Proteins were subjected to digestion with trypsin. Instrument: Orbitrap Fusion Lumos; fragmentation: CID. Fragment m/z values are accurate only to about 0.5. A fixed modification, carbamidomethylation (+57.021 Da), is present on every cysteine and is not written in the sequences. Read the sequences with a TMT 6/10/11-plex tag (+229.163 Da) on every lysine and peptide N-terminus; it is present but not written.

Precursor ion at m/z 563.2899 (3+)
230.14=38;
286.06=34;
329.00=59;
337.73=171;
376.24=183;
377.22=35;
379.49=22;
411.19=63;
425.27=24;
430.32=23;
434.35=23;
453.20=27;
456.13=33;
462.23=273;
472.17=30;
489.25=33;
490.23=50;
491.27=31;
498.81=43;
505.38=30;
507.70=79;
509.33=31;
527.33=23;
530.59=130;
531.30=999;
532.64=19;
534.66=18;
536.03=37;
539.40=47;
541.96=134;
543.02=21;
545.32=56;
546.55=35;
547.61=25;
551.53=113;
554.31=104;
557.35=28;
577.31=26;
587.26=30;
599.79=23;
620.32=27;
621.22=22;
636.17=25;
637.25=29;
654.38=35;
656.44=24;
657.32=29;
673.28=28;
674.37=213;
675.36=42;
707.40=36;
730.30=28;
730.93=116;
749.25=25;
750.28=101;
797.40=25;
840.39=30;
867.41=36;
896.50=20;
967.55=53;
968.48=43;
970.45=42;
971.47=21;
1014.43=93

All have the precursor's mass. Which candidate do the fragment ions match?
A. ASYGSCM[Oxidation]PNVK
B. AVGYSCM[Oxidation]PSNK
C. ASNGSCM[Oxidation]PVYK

Answer: B (AVGYSCM[Oxidation]PSNK). Match counts for b and y ions: 2 for A, 12 for B and 2 for C.

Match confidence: 99%
What each peak is: 674.37 [y4] | 376.24 [y1] | 337.73 [y4^2+] | 1014.43 [b7] | 411.19 [y5^2+] | 490.23 [y2] | 675.36 [y4 13C] | 867.41 [b6] | 707.40 [b5] | 377.22 [y1 13C] | 620.32 [b4] | 577.31 [y3]